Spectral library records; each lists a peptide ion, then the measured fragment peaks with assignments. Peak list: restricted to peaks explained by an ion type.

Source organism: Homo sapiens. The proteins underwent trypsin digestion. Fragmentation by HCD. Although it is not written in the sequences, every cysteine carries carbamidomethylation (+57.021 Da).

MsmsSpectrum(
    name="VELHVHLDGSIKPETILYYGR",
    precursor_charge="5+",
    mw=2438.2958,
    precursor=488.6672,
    moz=np.array([175.119,201.124,215.115,229.118,232.141,378.179,395.204,472.252,479.270,535.276,552.627,558.267,578.331,671.356,715.391,828.456,885.478,943.505,1069.547,1087.548,1182.627]),
    rel=np.array([65,39,8,29,44,11,100,14,10,11,9,92,12,25,21,12,8,13,9,8,12]),
    ion=["y1","a2","y2-NH3","b2","y2","y3-NH3","y3","b8 2+","b4","b10-H2O 2+","b15 3+","y4","b5","y5","b6","b15 2+","y7","b8","b10-H2O","b10","b11-H2O"]
)
Certainty: high, 99%

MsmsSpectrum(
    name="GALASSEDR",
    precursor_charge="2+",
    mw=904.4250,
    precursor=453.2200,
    moz=np.array([84.045,86.097,88.040,101.072,102.056,112.087,129.066,129.114,158.093,175.120,242.150,290.147,380.189,444.218,506.224,593.251,664.292,777.384]),
    rel=np.array([18,100,4,9,17,6,6,2,5,18,12,3,2,2,3,23,14,3]),
    ion=["imm. E-H2O","imm. L/I","imm. D","a2","imm. E","imm. R-NH3","b2","imm. R","y1-NH3","y1","b3","y2","y7-H2O 2+","parent-H2O 2+","y4","y5","y6","y7"]
)
Certainty: high, 99%

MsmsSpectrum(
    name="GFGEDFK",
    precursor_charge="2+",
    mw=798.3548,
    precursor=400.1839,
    moz=np.array([84.045,84.082,88.040,101.108,102.056,120.081,129.103,130.087,147.113,159.077,177.103,187.072,205.098,276.172,294.182,302.099,371.675,409.210,449.167,538.248,577.263,595.273]),
    rel=np.array([5,14,2,1,4,100,22,9,18,2,93,6,11,3,26,17,1,6,1,1,1,23]),
    ion=["imm. E-H2O","imm. K-NH3","imm. D","imm. K","imm. E","imm. F","y1-H2O","y1-NH3","y1","int. GE-CO","a2","int. GE","b2","y2-H2O","y2","int. GED","y6 2+","y3","int. FGED","y4","y5-H2O","y5"]
)
Certainty: high, 99%

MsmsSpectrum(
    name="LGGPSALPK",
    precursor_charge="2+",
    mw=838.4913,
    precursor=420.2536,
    moz=np.array([70.066,84.082,86.097,101.108,129.103,130.087,143.118,147.113,171.113,200.139,226.155,228.135,244.166,306.690,326.200,335.201,357.252,465.248,483.256,515.321,612.370,669.392,726.416]),
    rel=np.array([11,37,100,3,16,9,5,18,9,1,2,9,15,6,1,2,2,3,6,3,3,4,8]),
    ion=["imm. P","imm. K-NH3","imm. L/I","imm. K","y1-H2O","y1-NH3","a2","y1","b2","a3","y2-H2O","b3","y2","y6 2+","y7-H2O 2+","y7 2+","y3","b6-H2O","b6","y5","y6","y7","y8"]
)
Certainty: high, 99%